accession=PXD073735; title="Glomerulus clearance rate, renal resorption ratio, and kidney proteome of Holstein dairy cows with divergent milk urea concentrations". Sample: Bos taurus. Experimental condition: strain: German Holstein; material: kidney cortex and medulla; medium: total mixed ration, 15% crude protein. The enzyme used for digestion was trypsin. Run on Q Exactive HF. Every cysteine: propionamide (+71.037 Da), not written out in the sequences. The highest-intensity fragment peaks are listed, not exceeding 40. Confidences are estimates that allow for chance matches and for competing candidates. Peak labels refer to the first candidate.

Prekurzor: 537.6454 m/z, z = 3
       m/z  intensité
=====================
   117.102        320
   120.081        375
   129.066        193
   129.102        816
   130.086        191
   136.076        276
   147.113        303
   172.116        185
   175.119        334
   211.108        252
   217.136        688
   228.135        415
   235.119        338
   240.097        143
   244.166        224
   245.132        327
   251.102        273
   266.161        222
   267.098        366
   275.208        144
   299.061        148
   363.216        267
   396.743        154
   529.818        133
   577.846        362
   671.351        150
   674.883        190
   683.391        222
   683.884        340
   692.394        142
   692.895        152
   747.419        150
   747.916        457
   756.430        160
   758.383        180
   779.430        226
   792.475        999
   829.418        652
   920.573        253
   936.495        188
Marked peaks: 175.119 -> y1 +R; 792.475 -> y6; 396.743 -> y6^2+; 920.573 -> y7 +K; 577.846 -> y9^2+ +PH; 692.394 -> y11^2+ +QT; 756.430 -> y12^2+ +Q; 228.135 -> b2 +VQ; 683.391 -> y11-18^2+; 683.884 -> y11-17^2+; 747.419 -> y12-18^2+; 747.916 -> y12-17^2+; 211.108 -> b2-17; 363.216 -> PHK internal; 120.081 -> immonium F; 692.895 -> y11^2+ 13C
ID: VQQTPHKPFLLFR, probability 99%
Modifications: none
Precursor mass error: +3.2 ppm
Matched intensity: 42%
Backbone bonds with an ion: 6 of 12
Protein match: long-chain-fatty-acid--CoA ligase (SLC27A2, F1MQP2)
Residues: 63-75
Observed mass: 1609.914 Da